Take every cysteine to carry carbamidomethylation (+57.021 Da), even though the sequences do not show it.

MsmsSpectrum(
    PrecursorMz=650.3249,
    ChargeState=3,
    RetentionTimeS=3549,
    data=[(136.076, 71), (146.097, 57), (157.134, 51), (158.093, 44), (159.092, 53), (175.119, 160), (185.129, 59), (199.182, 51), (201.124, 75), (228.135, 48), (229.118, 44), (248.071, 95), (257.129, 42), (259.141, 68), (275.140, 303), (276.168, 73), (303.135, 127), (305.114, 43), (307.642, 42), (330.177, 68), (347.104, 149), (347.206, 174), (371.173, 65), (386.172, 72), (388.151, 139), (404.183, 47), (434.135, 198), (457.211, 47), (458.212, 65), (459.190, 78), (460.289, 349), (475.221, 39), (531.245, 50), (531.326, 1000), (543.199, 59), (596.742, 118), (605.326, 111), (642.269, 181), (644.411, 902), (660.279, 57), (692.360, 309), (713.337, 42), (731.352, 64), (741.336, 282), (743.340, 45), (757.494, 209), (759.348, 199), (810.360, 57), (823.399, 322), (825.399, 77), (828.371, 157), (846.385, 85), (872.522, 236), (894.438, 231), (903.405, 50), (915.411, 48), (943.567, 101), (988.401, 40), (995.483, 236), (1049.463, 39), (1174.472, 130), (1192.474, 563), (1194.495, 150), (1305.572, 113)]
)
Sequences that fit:
* ECDRVVSCADIIALATR, almost certain, 99%
Formula: C79H137N25O28S2 | Calculated mass: 1947.9506 Da | Bonds covered: 12 of 16 | Measured neutral mass: 1947.953 Da | Stretches of unproven order: E1-V5
Peak labels: 157.134 int. IA-CO; 158.093 y1-NH3; 175.119 y1; 185.129 int. IA; 201.124 int. DI-CO; 229.118 int. DI; 248.071 int. SC; 259.141 y2-NH3; 276.168 y2; 330.177 y3-NH3; 347.104 int. CAD; 347.206 y3; 371.173 b6-H2O²⁺; 434.135 int. SCAD; 460.289 y4; 531.326 y5; 543.199 b4-H2O; 596.742 b10²⁺; 642.269 b5-H2O; 644.411 y6; 660.279 b5; 731.352 a6; 741.336 b6-H2O; 757.494 y7; 759.348 b6; 828.371 b7-H2O; 846.385 b7; 872.522 y8; 943.567 y9; 988.401 b8-H2O; 1174.472 b10-H2O; 1192.474 b10; 1305.572 b11

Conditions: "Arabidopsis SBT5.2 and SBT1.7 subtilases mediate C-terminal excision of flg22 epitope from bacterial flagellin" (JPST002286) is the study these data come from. The sample: organism: Arabidopsis thaliana; strain: Columbia; material: submerged culture medium; genotype: wild type; medium: B5 liquid medium with 1% sucrose; extract: Lys-C/trypsin digest. Proteins were subjected to digestion with trypsin. Run on Q Exactive, fragmented with HCD.